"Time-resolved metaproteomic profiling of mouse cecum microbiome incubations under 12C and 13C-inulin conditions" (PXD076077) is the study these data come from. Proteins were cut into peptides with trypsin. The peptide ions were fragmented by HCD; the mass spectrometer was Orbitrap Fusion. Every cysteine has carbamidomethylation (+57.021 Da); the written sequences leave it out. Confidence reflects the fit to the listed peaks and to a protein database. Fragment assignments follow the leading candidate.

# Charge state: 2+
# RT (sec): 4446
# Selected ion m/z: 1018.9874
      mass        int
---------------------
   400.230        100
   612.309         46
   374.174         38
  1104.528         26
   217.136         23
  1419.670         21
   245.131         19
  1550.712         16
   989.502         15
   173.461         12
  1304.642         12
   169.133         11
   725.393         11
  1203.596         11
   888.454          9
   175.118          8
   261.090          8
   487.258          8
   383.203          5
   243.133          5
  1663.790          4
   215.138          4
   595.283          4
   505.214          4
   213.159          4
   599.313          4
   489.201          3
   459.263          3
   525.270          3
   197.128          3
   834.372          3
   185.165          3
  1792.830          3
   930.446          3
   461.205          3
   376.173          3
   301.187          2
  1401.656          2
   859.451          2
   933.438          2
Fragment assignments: none made
Plausible peptides: unidentified
Observed mass: 2035.960 Da